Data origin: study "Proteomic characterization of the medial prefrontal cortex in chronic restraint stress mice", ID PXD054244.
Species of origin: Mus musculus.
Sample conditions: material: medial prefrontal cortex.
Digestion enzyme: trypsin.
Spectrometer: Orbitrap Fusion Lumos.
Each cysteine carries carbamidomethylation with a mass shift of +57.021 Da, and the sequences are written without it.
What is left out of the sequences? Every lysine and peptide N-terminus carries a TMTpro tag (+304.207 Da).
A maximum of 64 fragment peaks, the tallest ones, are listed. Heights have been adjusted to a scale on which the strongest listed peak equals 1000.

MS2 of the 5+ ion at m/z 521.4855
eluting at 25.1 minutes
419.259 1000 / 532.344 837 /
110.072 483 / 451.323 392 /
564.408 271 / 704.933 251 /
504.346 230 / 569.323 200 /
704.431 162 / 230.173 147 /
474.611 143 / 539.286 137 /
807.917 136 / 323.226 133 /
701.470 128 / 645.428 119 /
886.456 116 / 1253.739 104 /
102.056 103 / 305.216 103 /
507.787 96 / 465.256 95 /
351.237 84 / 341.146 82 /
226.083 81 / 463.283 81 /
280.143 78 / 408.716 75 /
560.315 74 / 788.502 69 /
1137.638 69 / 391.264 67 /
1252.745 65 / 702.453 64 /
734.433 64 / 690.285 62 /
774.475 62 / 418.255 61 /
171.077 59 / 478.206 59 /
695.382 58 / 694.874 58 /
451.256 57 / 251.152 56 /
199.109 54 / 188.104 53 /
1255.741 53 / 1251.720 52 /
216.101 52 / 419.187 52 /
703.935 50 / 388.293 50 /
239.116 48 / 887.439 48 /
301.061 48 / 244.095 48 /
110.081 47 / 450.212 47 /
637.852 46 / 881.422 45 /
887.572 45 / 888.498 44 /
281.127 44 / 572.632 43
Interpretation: NILENTPENHPDHSHLK
Match confidence: 0.99
Chemical formula: C101[13C]14H181N29[15N]4O35 | Precursor mass error: +6.2 ppm | Explained intensity: 67% | Cleavages seen: 14 of 16 | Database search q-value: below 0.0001 | Taxon: Mus musculus
Ions assigned: 451.323 = y1; 564.408 = y2; 701.470 = y3; 351.237 = y3 2+; 788.502 = y4; 463.283 = y5 2+; 1137.638 = y7; 569.323 = y7 2+; 637.852 = y8 2+; 694.874 = y9 2+; 807.917 = y11 2+; 572.632 = y12 3+; 419.259 = b1; 532.344 = b2; 645.428 = b3; 774.475 = b4; 560.315 = y7-H2O 2+; 391.264 = a1; 504.346 = a2; 188.104 = int(NT-CO); 199.109 = int(TP); 216.101 = int(NT); 226.083 = int(EN-H2O); 244.095 = int(EN); 251.152 = int(HL); 341.146 = int(PEN); 478.206 = int(PENH); 690.285 = int(PENHPD); 102.056 = imm(E); 110.072 = imm(H); 305.216 = intact tag; 695.382 = y9 2+ 13C